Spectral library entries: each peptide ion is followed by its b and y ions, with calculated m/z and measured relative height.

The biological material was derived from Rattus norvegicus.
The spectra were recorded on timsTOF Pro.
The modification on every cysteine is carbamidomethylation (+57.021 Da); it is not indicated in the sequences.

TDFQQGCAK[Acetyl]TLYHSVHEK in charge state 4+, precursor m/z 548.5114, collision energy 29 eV
```
217.082	71 [b2];
364.150	12 [b3];
413.214	35 [y3];
450.222	27 [y7^2+];
492.209	51 [b4];
506.764	24 [y8^2+];
512.283	25 [y4];
557.288	52 [y9^2+];
590.259	25 [b10^2+];
599.315	43 [y5];
620.267	19 [b5];
642.341	87 [y10^2+];
677.289	34 [b6];
677.859	100 [y11^2+];
736.374	54 [y6];
757.875	57 [y12^2+];
786.385	30 [y13^2+];
837.320	25 [b7];
850.415	26 [y14^2+];
889.912	36 [b15^2+];
899.437	42 [y7];
908.357	10 [b8];
1012.521	9 [y8];
1113.569	35 [y9];
1354.711	22 [y11]
```

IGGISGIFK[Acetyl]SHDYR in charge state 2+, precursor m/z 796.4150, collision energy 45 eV
```
228.134	55 [b3];
338.182	78 [y2];
341.218	24 [b4];
453.209	36 [y3];
485.272	41 [b6];
590.268	40 [y4];
598.356	66 [b7];
677.300	50 [y5];
847.406	100 [y6];
915.530	65 [b9];
994.474	62 [y7];
1107.558	43 [y8];
1164.580	19 [y9];
1251.612	52 [y10];
1254.648	60 [b12]
```

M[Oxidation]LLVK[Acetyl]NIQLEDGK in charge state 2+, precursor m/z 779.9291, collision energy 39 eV
```
204.134	100 [y2];
261.127	28 [b2];
319.161	36 [y3];
374.211	74 [b3];
448.204	21 [y4];
473.279	24 [b4];
561.288	42 [y5];
689.346	29 [y6];
757.428	51 [b6];
802.430	47 [y7];
870.512	28 [b7];
916.473	55 [y8];
998.570	39 [b8];
1086.579	68 [y9];
1111.654	34 [b9];
1185.647	22 [y10];
1298.731	34 [y11];
1355.724	23 [b11];
1411.816	14 [y12]
```